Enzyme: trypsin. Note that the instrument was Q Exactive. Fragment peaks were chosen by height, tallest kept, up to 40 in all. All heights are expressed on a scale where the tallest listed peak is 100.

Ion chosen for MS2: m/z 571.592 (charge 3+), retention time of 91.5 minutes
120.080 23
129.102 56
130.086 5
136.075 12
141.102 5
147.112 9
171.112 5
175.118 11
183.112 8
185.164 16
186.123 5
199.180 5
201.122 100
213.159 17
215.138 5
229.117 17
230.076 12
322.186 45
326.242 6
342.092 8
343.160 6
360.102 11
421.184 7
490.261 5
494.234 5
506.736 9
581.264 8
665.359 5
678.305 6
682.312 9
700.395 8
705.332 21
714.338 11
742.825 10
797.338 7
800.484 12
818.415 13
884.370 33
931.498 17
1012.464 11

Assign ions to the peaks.
175.12 is y1, 322.19 is y2, 494.23 is y4, 581.26 is y5, 682.31 is y6, 797.34 is y7, 884.37 is y8, 1012.46 is y9, 506.74 is y9^2+, 678.31 is y12^2+, 742.83 is y13^2+, 229.12 is b2, 201.12 is a2, 342.09 is internal EDD-H2O, 360.10 is internal EDD, 120.08 is imm. F

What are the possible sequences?
DLEDDIKSDTSGDFR - 99%
Further peaks fit a co-eluting peptide: LVLLGNIGC(+57.02)GK [z=2] - 147.11 is y1, 213.16 is b2, 326.24 is b3, 421.18 is y4, 705.33 is y7, 818.42 is y8, 931.50 is y9